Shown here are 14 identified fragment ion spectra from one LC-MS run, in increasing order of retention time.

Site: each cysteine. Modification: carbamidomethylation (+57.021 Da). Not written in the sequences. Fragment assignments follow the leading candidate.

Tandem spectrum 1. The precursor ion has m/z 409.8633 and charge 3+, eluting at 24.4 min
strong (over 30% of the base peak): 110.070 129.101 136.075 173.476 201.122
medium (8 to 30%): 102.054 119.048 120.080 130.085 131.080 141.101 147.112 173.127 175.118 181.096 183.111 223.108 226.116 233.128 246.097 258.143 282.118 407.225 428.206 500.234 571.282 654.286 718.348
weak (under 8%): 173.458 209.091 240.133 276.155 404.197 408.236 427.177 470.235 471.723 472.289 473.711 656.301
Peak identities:
imm(E)	102.054
imm(H)	110.070
imm(F)	120.080
y1-H2O	129.101
y1-NH3	130.085
y1	147.112
a2	201.122
a3	258.143
y2	276.155
int. GSH	282.118
y7^2	428.206
y4	470.235
y8^2	471.723
y9^2	500.234
y5	571.282
y6	718.348
Putative peptide: DLGSHFTGHEK (0.99)
PTMs: none
Formula: C53H78N16O18
Monoisotopic mass: 1226.5680 Da
Protein's organism: Labeo rohita

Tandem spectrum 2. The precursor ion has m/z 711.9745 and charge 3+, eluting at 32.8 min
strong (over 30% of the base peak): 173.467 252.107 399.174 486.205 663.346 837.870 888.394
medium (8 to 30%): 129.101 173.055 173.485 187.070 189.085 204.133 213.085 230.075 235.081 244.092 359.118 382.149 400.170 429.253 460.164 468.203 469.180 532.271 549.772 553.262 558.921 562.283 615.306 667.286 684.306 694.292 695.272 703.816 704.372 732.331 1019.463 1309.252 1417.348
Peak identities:
y1-H2O	129.101
b2	173.055
y2	204.133
b3	230.075
int. GGE	244.092
b4	359.118
b5	460.164
y5	532.271
y16^2	837.870
y17^2	888.394
y10	1019.463
Putative peptide: DGGETPDEGEKSEEAAAEQGK (0.90)
PTMs: none
Formula: C84H132N24O41
Monoisotopic mass: 2132.8982 Da

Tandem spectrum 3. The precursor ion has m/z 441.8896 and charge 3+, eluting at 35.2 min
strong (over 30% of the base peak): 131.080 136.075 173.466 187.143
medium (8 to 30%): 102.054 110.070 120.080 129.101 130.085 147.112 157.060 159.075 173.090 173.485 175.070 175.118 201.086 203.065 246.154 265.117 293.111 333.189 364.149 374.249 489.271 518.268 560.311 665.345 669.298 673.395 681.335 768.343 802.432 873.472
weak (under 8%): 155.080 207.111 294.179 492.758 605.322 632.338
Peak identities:
imm(E)	102.054
y1-H2O	129.101
y1-NH3	130.085
a2	131.080
imm(Y)	136.075
y1	147.112
b2	159.075
int. EA-CO	173.090
int. EA	201.086
int. YE-CO	265.117
int. YE	293.111
int. AYE	364.149
y3	374.249
y4	489.271
y9-H2O^2	492.758
y5	560.311
y6	673.395
y7	802.432
y8	873.472
Putative peptide: SAYEAELADARK (0.99)
PTMs: none
Formula: C56H90N16O21
Monoisotopic mass: 1322.6466 Da
Protein's organism: Labeo rohita

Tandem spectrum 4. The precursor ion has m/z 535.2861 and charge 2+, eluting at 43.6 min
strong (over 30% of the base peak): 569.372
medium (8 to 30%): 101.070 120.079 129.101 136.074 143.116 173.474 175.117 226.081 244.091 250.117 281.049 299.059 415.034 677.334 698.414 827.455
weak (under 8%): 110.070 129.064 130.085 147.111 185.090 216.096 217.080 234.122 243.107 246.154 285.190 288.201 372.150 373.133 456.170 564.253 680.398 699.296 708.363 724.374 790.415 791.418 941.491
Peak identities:
a2	101.070
b2	129.064
y1	175.117
int. NE-CO	216.096
b3-NH3	226.081
b3	243.107
int. NE	244.091
y5^2	285.190
y2	288.201
b4	372.150
int. NEE	373.133
y5	569.372
y6-H2O	680.398
y6	698.414
y7	827.455
y8	941.491
Putative peptide: GANEEPALLR (0.99)
PTMs: none
Formula: C45H76N14O16
Monoisotopic mass: 1068.5564 Da
Protein's organism: Labeo rohita

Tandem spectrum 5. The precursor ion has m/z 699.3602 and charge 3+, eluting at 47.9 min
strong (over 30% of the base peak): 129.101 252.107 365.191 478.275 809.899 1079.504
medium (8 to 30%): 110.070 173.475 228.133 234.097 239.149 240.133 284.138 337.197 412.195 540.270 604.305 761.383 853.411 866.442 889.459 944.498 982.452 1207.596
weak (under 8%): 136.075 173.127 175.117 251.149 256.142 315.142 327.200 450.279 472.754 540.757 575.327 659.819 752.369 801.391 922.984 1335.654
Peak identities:
imm(H)	110.070
y1	175.117
b3-H2O	234.097
int. HI	251.149
b3	252.107
int. PW-CO	256.142
int. PW	284.138
int. WQ	315.142
a4	337.197
b4	365.191
int. PWQ	412.195
a5	450.279
b5	478.275
b6	575.327
y10^2	604.305
y11-NH3^2	659.819
y6	752.369
y12^2	761.383
y13-NH3^2	801.391
y13^2	809.899
y7	853.411
y14^2	866.442
b8	889.459
y15^2	922.984
y8	982.452
y9	1079.504
y10	1207.596
y11	1335.654
Putative peptide: GGHILPWQKPETNTQFSR (0.99)
PTMs: none
Formula: C94H142N28O27
Monoisotopic mass: 2095.0599 Da

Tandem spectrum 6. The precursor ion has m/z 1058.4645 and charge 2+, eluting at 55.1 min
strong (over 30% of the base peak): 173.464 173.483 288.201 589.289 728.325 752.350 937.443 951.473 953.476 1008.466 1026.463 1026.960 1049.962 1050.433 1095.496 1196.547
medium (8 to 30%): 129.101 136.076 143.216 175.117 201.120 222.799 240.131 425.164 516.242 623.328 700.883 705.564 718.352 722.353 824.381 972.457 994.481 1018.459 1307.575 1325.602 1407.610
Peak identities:
imm(Y)	136.076
y1	175.117
b2	240.131
y2	288.201
b4	516.242
y5	589.289
y6	752.350
y8	937.443
y9	1008.466
precursor-CH4SO^2	1026.463
precursor-CH4SO^2 iso1	1026.960
precursor-NH3^2	1049.962
y10	1095.496
y11	1196.547
y12-NH3	1307.575
Putative peptide: [Gln->pyro-Glu]-QKFEEM[Oxidation]QTSAGQYGEDLR (0.99)
PTMs: cyclisation to pyroglutamate on the N-terminus and oxidation on M6
Formula: C89H134N24O34S
Monoisotopic mass: 2114.9215 Da
Protein's organism: Labeo rohita

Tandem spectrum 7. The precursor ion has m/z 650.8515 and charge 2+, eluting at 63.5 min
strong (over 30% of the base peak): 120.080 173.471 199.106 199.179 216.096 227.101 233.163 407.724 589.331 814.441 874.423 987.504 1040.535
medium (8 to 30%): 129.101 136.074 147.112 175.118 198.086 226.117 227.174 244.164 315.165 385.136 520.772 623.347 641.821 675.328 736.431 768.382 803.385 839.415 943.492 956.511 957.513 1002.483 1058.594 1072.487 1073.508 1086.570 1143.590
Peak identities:
imm(F)	120.080
y1-H2O	129.101
y1	147.112
a2	233.163
y7^2	407.724
y9^2	520.772
y5	589.331
y7	814.441
y9	1040.535
Putative peptide: FIPEPQPPTFK (0.99)
PTMs: none
Formula: C64H93N13O16
Monoisotopic mass: 1299.6863 Da

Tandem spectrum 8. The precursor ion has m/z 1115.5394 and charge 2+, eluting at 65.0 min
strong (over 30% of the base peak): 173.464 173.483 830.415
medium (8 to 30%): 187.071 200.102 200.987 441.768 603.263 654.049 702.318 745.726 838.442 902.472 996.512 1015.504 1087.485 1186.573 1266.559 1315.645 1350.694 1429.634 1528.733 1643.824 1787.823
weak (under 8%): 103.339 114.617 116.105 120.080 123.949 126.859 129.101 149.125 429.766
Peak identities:
y1-H2O	129.101
b2	200.102
b6	603.263
b7	702.318
y7	830.415
y11	1186.573
y12	1315.645
y14	1528.733
Putative peptide: AQMSGQVNVEVDAAPQEDLTK (0.90)
PTMs: none
Formula: C92H152N26O36S
Monoisotopic mass: 2229.0583 Da

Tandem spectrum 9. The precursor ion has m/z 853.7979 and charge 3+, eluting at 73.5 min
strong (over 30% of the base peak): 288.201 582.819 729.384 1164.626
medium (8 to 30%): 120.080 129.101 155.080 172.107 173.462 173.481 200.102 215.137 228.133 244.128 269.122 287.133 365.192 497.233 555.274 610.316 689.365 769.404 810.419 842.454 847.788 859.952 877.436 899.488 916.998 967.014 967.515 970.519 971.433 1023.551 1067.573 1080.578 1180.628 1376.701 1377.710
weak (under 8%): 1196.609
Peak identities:
a2	172.107
b2	200.102
int. LT	215.137
int. LN	228.133
int. DK	244.128
b3-H2O	269.122
b3	287.133
y2	288.201
y7^2	365.192
b5-NH3	497.233
int. PAASDI	555.274
y12^2	582.819
b6-NH3	610.316
b13-H2O^2	689.365
y7	729.384
y16^2	810.419
precursor-H2O^3	847.788
y17^2	859.952
y9	899.488
y19^2	967.014
y19^2 iso1	967.515
y10	970.519
y20^2	1023.551
y11	1067.573
y21^2	1080.578
y12	1164.626
y23^2	1180.628
y14	1376.701
y14 iso1	1377.710
Putative peptide: QASLNLTIVDKPDPPAGIPAASDIR (0.99)
PTMs: none
Formula: C112H187N31O37
Monoisotopic mass: 2558.3704 Da

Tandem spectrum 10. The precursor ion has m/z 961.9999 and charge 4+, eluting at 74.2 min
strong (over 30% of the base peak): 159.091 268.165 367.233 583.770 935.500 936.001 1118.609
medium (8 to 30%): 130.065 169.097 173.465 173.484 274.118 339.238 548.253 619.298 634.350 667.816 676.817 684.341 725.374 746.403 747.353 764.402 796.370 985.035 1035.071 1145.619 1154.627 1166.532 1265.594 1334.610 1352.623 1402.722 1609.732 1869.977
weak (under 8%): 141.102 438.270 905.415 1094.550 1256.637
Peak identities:
int. AP-CO	141.102
imm(W)	159.091
int. AP	169.097
int. PAV	268.165
int. SW	274.118
int. PAVV	367.233
b10^2	548.253
b11^2	583.770
y5	634.350
b13-H2O^2	667.816
b13^2	676.817
b7	764.402
b15-H2O^2	796.370
y17^2	935.500
y17^2 iso1	936.001
y18^2	985.035
y21^2	1118.609
y10	1145.619
b11	1166.532
y11-NH3	1256.637
b12	1265.594
b13-H2O	1334.610
b13	1352.623
y12	1402.722
b15	1609.732
y17	1869.977
Putative peptide: INNAHTIGCNAVSWAPAVVPGSLIEQPTGQKPNYIK (0.90)
PTMs: only the fixed ones
Formula: C171H270N48O51S
Monoisotopic mass: 3843.9730 Da
Protein's organism: Labeo rohita

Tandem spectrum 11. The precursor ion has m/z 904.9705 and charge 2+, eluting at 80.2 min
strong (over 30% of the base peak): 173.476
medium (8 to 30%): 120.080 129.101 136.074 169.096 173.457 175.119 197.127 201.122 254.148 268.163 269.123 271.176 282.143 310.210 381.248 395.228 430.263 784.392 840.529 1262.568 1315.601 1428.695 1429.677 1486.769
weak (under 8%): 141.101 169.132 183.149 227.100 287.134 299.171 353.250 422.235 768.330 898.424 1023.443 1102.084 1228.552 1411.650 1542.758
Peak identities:
imm(F)	120.080
y1-H2O	129.101
a2	141.101
b2	169.096
b3	268.163
int. PVI	310.210
a4	353.250
b4	381.248
y3	422.235
y6	784.392
y11	1315.601
y12-NH3	1411.650
y12	1428.695
Putative peptide: APVIISNCGIFNTFQK (0.90)
PTMs: only the fixed ones
Formula: C82H129N21O23S
Monoisotopic mass: 1807.9291 Da

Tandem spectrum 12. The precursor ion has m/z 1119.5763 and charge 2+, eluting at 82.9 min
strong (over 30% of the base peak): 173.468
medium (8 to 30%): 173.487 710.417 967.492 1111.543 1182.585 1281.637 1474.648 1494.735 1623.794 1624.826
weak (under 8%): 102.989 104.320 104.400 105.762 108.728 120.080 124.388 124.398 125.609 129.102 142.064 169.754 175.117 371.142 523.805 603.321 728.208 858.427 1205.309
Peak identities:
y1	175.117
y6	710.417
b9	858.427
y8	967.492
y10	1111.543
y11	1182.585
y12	1281.637
y15	1494.735
y16	1623.794
Putative peptide: IDLSSVEGGVVAGSPCPPEVIR (0.90)
PTMs: only the fixed ones
Formula: C96H160N26O33S
Monoisotopic mass: 2237.1362 Da

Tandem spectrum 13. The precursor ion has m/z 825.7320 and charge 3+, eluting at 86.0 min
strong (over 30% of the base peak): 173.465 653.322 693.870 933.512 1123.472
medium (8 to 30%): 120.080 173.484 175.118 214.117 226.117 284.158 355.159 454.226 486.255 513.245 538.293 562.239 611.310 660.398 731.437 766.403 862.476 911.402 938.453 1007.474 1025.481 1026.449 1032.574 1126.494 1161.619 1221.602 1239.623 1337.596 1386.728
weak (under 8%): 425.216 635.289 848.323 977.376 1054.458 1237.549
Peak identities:
imm(F)	120.080
b4	425.216
b10^2	513.245
b5	538.293
y9^2	562.239
b12-H2O^2	611.310
y5	635.289
b6	653.322
b7	766.403
y7	911.402
b9	938.453
b10-H2O	1007.474
b10	1025.481
y9	1123.472
b12-H2O	1221.602
b12	1239.623
y11	1337.596
Putative peptide: HSTVLDIGDSLTIPDEFTEEEK (0.99)
PTMs: none
Formula: C107H167N25O42
Monoisotopic mass: 2474.1700 Da
Protein's organism: Labeo rohita
Likely also present: YTPQEVAMATVTALR [z=2] - y1 175.118, y6 660.398, y7 731.437, y8 862.476, y9 933.512, y10 1032.574, y11 1161.619, y13 1386.728

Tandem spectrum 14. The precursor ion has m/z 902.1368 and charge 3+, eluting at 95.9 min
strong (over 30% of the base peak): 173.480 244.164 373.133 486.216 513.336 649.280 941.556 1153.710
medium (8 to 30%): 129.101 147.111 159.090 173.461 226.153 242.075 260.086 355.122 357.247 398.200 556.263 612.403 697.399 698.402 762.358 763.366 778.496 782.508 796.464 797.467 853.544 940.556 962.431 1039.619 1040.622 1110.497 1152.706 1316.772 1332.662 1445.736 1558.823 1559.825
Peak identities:
y1-H2O	129.101
y1	147.111
imm(W)	159.090
y5	513.336
b5	556.263
y6	612.403
y8	782.508
y9	853.544
y10	1039.619
y10 iso1	1040.622
b10	1110.497
Putative peptide: EAIQNPNDEVLQDQAWAAVVPLVGK (0.90)
PTMs: none
Formula: C120H190N32O39
Monoisotopic mass: 2703.3868 Da

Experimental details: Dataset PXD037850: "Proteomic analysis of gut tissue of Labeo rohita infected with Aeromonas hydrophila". This sample is of Labeo rohita origin. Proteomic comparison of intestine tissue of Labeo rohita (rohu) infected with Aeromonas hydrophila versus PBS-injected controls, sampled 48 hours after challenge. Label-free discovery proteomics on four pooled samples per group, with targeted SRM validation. The sample: material: intestine tissue; treatment: vehicle (PBS injection); time: 48 hours post infection. Cleavage enzyme: trypsin. Spectra were acquired by HCD fragmentation; the instrument was Orbitrap Fusion.